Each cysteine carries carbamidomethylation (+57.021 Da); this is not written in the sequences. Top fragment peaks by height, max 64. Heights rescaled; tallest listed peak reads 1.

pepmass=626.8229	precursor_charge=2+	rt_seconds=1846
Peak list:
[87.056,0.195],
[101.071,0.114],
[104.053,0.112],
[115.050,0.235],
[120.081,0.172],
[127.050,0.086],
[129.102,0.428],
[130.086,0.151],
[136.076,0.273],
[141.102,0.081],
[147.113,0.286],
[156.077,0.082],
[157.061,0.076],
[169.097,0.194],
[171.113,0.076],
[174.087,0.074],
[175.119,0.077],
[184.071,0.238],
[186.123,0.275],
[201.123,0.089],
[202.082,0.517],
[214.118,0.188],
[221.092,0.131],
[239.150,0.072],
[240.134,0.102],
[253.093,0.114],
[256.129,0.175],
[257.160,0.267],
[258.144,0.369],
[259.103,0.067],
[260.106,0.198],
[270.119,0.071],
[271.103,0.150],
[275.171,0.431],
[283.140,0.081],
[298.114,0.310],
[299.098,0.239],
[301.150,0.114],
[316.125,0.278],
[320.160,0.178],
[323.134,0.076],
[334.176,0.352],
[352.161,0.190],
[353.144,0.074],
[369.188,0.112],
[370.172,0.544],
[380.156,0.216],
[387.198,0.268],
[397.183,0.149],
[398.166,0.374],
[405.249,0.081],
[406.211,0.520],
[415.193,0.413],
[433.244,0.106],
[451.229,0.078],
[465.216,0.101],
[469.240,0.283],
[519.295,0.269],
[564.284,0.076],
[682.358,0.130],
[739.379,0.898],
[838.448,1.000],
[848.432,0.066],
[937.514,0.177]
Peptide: GGSNVVGYLMQK
Conf.: firm
Lower-ranked matches: none
Molecular formula: C54H89N15O17S
Monoisotopic mass: 1251.6282 Da
Precursor error: +2.5 ppm
Intensity explained: 75%
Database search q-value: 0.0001
Protein's organism: Roseburia intestinalis
Residues the ladder does not order: none
Marked peaks:
- a2+, 87.056
- immonium Q, 101.071
- immonium M, 104.053
- b2+, 115.050
- y1-H2O+, 129.102
- y1-NH3+, 130.086
- immonium Y, 136.076
- y1+, 147.113
- a3+, 174.087
- b3-H2O+, 184.071
- internal-NV-CO, 186.123
- b3+, 202.082
- internal-NV, 214.118
- internal-GY, 221.092
- y2-H2O+, 257.160
- y2-NH3+, 258.144
- internal-GSN, 259.103
- internal-MQ, 260.106
- y2+, 275.171
- internal-SNV-H2O, 283.140
- b4-H2O+, 298.114
- b4-NH3+, 299.098
- internal-SNV, 301.150
- b4+, 316.125
- internal-VGY, 320.160
- internal-GYL, 334.176
- a5+, 387.198
- b5-H2O+, 397.183
- b5-NH3+, 398.166
- y3+, 406.211
- b5+, 415.193
- internal-VGYL, 433.244
- internal-GYLM, 465.216
- y4+, 519.295
- y5+, 682.358
- y6+, 739.379
- y7+, 838.448
- y8+, 937.514

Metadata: Organism of origin: Roseburia intestinalis L1-82. Mid-exponential cultures; bead-beating lysis, TCA precipitation, SDS-PAGE cut into five slices, in-gel tryptic digestion, C18 ZipTip desalting; nanoLC-MS/MS on Q Exactive; MaxQuant label-free quantification. Conditions of this sample: strain: L1-82; genome: PRJNA30005; medium: YCFA with 0.5% glucose; time: mid-exponential phase. Enzyme used for proteolysis: trypsin. Acquisition details: instrument Q Exactive, fragmentation HCD.